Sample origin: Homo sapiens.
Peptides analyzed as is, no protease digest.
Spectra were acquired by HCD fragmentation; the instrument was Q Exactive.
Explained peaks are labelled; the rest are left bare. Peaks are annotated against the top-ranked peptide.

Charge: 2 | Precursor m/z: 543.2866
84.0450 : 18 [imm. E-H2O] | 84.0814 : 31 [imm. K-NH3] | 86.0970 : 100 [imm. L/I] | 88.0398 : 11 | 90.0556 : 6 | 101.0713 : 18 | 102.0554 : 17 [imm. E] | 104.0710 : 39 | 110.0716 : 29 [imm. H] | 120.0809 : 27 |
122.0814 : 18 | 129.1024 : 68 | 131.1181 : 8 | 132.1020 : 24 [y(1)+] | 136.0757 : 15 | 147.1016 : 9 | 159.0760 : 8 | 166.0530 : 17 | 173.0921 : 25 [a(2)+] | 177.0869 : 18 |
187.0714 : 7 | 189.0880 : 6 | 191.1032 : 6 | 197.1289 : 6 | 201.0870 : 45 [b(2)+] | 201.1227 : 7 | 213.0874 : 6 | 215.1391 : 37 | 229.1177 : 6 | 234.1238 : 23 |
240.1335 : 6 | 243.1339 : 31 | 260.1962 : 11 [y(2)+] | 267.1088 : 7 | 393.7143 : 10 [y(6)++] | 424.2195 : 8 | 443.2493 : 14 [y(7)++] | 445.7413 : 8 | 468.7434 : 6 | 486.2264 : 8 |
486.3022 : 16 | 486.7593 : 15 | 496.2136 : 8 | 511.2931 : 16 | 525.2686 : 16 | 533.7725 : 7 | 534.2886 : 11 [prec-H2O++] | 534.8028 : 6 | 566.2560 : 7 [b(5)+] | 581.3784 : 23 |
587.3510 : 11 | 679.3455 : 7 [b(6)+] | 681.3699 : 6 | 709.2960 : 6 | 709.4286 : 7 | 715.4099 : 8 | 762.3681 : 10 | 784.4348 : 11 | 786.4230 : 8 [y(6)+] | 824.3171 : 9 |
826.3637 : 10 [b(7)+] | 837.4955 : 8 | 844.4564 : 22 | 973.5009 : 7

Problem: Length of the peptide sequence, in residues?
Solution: Number of residues: 9.

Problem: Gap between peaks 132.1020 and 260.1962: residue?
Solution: The interval measures 128.0942 and matches lysine (K), residue mass 128.0950.

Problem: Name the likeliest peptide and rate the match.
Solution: AEVHELM[Oxidation]KL
Reliability: 0.99
Next best: none